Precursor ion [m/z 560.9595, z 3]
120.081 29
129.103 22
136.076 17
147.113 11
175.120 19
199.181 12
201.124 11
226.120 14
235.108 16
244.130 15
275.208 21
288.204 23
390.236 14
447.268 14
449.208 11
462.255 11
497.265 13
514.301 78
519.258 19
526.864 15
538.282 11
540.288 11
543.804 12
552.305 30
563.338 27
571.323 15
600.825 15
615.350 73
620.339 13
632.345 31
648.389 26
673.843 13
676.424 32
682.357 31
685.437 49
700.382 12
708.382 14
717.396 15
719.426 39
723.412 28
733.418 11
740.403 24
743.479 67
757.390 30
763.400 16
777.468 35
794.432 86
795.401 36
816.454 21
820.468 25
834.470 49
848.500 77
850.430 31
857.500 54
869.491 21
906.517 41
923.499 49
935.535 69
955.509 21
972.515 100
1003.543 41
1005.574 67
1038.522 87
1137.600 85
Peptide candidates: {"FGIYDIDNKTPELR": "99%"}
Chemical formula: C76H117N19O24
Monoisotopic mass: 1679.8519 Da
Error: +2.8 ppm
Matched intensity: 23%
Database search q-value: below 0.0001
Source protein: Copine-1 (CPNE1, Q99829)
Residues: 76-89
Taxon: Homo sapiens
Observed mass: 1679.857 Da
Order not fixed by the main ion series: F1-I3, D5-I6, N8-K9, P11-E12
Annotation:
120.081 29 Imm-F
129.103 22 unknown
136.076 17 Imm-Y
147.113 11 unknown
175.120 19 y1+
199.181 12 unknown
201.124 11 unknown
226.120 14 unknown
235.108 16 unknown
244.130 15 unknown
275.208 21 unknown
288.204 23 y2+
390.236 14 unknown
447.268 14 unknown
449.208 11 internal GIYD
462.255 11 unknown
497.265 13 unknown
514.301 78 y4+
519.258 19 unknown
526.864 15 unknown
538.282 11 unknown
540.288 11 unknown
543.804 12 unknown
552.305 30 unknown
563.338 27 unknown
571.323 15 unknown
600.825 15 y10++
615.350 73 y5+
620.339 13 unknown
632.345 31 unknown
648.389 26 unknown
673.843 13 y11-NH3++
676.424 32 unknown
682.357 31 y11++
685.437 49 unknown
700.382 12 unknown
708.382 14 unknown
717.396 15 unknown
719.426 39 unknown
723.412 28 unknown
733.418 11 unknown
740.403 24 unknown
743.479 67 unknown
757.390 30 unknown
763.400 16 unknown
777.468 35 unknown
794.432 86 unknown
795.401 36 unknown
816.454 21 unknown
820.468 25 unknown
834.470 49 unknown
848.500 77 unknown
850.430 31 unknown
857.500 54 y7+
869.491 21 unknown
906.517 41 unknown
923.499 49 unknown
935.535 69 unknown
955.509 21 unknown
972.515 100 y8+
1003.543 41 unknown
1005.574 67 unknown
1038.522 87 unknown
1137.600 85 unknown

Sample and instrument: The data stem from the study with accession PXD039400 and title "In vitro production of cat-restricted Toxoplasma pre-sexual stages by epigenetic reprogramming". Species in the dataset: Homo sapiens and Toxoplasma gondii RH. The sample: strain: RH AP2XII-1 mAID / AP2XI-2 mAID; material: infected human foreskin fibroblast cells; genotype: AP2XII-1 and AP2XI-2 conditional double knockdown (auxin-inducible degron); treatment: indole-3-acetic acid (AP2 depletion); time: 48 h; medium: DMEM with 10% fetal bovine serum. The digestion used trypsin. Spectra from Q Exactive HF.